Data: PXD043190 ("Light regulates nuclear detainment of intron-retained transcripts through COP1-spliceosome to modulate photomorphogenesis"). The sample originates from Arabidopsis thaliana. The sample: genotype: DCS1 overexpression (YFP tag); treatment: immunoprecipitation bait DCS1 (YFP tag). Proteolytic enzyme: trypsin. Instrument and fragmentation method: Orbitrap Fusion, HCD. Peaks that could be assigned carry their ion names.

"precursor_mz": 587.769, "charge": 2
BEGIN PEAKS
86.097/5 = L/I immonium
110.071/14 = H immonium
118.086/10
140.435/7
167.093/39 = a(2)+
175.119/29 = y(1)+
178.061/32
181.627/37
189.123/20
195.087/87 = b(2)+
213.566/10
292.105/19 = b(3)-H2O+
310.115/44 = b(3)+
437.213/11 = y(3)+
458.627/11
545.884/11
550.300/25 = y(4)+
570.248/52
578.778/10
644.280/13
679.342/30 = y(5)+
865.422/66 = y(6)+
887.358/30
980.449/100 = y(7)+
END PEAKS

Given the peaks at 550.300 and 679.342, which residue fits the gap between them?
Taking the difference yields 129.042, in agreement with glutamate (E), residue mass 129.043.

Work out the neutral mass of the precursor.
The calculation (m/z − 1.00728) × 2 returns 1173.523 Da.

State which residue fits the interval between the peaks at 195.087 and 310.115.
Difference 115.028, in line with aspartate (D) (residue mass 115.027).

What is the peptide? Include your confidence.
GHDWELFDR - 99%

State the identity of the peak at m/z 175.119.
At m/z 175.119: y(1)+, corresponding to the last residue (R), charge 1+.

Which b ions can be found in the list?
b2 and b3.

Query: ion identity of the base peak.
m/z 980.449 = y(7)+; the last 7 residues (DWELFDR), charge 1+.